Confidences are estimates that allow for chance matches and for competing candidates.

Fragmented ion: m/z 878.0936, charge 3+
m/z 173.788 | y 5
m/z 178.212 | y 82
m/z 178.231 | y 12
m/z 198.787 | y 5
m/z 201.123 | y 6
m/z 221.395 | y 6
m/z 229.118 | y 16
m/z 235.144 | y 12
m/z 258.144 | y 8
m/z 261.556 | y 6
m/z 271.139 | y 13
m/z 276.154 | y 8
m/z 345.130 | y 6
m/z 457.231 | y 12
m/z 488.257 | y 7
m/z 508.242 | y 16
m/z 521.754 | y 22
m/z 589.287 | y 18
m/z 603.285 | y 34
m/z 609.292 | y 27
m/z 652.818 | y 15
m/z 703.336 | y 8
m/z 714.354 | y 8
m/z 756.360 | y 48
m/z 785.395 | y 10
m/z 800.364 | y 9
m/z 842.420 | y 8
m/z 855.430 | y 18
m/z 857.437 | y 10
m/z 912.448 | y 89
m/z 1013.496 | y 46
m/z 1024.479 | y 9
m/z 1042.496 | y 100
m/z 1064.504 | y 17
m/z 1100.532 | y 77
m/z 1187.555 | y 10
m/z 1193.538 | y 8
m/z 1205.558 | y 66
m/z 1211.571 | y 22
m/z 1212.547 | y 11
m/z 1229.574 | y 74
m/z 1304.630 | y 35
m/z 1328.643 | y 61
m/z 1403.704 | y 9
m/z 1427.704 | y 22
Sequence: IK(+114.04)WGDAGAEYVVESTGVFTTMEK
Estimated probability: 99%
Mods: a diglycine remnant of ubiquitin on K2 | Elemental formula: C117H178N28O39S | Explained intensity: 80% | Cleavages seen: 16 of 22 | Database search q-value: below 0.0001 | Protein match: Glyceraldehyde-3-phosphate dehydrogenase (GAPDH, P04406) | Taxon: Homo sapiens | Precursor neutral mass: 2631.259 Da
Fragment ions:
276.154: y_2
508.242: y_4
609.292: y_5
756.360: y_6
855.430: y_7
912.448: y_8
1013.496: y_9
1100.532: y_10
1229.574: y_11
1328.643: y_12
1427.704: y_13
714.354: b_5
785.395: b_6
842.420: b_7
457.231: b_8^2
1042.496: b_9
521.754: b_9^2
1205.558: b_10
603.285: b_10^2
1304.630: b_11
652.818: b_11^2
1403.704: b_12
258.144: y_2-H2O
1211.571: y_11-H2O
1212.547: y_11-NH3
1024.479: b_9-H2O
1187.555: b_10-H2O
201.123: int VE-CO
229.118: int VE

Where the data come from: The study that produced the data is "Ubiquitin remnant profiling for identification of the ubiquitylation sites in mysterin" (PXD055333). The sample derives from Homo sapiens. Sample details: strain: HEK293T; material: cells; genotype: mysterin RING finger and RZ finger mutant (H4014N/H4509A) overexpression; extract: K-ε-GG ubiquitin remnant peptide enrichment. Cleaved with trypsin. How were the spectra acquired? On Orbitrap Fusion Lumos, using HCD.